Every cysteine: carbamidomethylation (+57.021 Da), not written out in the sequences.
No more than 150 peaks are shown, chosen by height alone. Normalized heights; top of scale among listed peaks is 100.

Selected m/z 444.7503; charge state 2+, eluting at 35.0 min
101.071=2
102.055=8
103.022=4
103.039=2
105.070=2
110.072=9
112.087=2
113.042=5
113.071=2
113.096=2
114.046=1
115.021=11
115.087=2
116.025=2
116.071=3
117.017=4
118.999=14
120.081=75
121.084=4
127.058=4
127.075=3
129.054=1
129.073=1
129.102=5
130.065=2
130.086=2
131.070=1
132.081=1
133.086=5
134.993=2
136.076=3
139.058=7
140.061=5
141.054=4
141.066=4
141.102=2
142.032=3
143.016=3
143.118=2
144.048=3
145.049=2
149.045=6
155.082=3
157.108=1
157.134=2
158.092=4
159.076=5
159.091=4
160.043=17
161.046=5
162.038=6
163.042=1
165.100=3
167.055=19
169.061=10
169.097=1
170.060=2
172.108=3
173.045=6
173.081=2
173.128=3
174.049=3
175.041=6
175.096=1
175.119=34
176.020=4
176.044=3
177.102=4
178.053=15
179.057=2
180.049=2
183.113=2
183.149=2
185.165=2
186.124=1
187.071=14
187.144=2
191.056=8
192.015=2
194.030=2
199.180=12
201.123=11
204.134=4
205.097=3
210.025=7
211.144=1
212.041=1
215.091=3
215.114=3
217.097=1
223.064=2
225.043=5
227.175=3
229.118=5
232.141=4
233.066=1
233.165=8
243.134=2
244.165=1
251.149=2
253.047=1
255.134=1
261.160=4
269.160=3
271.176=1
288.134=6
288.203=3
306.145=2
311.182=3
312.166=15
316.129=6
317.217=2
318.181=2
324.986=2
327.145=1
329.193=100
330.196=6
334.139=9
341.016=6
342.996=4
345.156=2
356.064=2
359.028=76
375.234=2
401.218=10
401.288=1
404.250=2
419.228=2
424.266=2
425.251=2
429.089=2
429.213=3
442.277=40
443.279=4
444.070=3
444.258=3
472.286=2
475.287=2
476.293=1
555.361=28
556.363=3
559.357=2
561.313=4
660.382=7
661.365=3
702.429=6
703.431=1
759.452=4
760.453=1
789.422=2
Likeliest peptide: EGFLLPGR
Probability: 99%
Could also be: none
Modifications: none | Calculated mass: 887.4865 Da | Error: -0.5 ppm | Matched intensity: 49% | Backbone bonds with an ion: 7 of 7 | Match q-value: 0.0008
Identified fragments: 175.12 y1 | 232.14 y2 | 329.19 y3 | 442.28 y4 | 555.36 y5 | 702.43 y6 | 759.45 y7 | 187.07 b2 | 334.14 b3 | 157.11 y1-H2O | 158.09 y1-NH3 | 215.11 y2-NH3 | 311.18 y3-H2O | 312.17 y3-NH3 | 424.27 y4-H2O | 425.25 y4-NH3 | 169.06 b2-H2O | 316.13 b3-H2O | 429.21 b4-H2O | 102.06 a1 | 159.08 a2 | 306.15 a3 | 155.08 int. PG | 177.10 int. GF-CO | 183.15 int. LP-CO | 199.18 int. LL-CO | 205.10 int. GF | 211.14 int. LP | 227.18 int. LL | 233.17 int. FL-CO | 261.16 int. FL | 318.18 int. GFL | 112.09 imm. R-NH3 | 120.08 imm. F | 121.08 imm. F isotope | 330.20 y3 isotope | 443.28 y4 isotope | 556.36 y5 isotope | 703.43 y6 isotope | 760.45 y7 isotope

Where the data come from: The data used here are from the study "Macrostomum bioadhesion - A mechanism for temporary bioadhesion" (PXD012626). Derived from Macrostomum lignano. Recorded for this sample: strain: DV1; material: adhesive footprints. The protease here was trypsin. Instrument: Q Exactive; fragmentation: HCD.